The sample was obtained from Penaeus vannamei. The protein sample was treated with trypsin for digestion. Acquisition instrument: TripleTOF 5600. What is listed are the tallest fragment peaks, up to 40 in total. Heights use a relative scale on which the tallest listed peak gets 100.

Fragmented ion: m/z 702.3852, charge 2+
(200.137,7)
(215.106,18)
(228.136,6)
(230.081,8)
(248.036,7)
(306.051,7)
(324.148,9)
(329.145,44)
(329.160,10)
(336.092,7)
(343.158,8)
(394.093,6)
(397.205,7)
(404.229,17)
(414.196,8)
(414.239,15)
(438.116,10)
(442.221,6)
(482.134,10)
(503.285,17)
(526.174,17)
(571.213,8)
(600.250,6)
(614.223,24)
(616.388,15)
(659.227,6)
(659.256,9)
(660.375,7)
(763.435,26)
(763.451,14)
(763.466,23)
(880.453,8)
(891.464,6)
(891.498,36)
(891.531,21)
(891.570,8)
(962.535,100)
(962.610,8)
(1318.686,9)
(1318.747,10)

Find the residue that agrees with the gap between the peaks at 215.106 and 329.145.
Observed 114.039, residue mass 114.043, matched to asparagine (N).

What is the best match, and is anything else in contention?
VDNIAQFIVQTR
Reliability: 0.99
Close rivals: -

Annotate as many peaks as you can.
mz,ion
962.535,y(8)
329.145,b(3)
891.498,y(7)
215.106,b(2)
503.285,y(4)
404.229,y(3)
616.388,y(5)
763.451,y(6)
343.158,internal DNI
414.196,internal DNIA
200.137,internal NI-CO
228.136,internal NI
442.221,b(4)

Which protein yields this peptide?
Plexin-A4 (C7M84_004198, A0A3R7QT60), residues 806 to 817.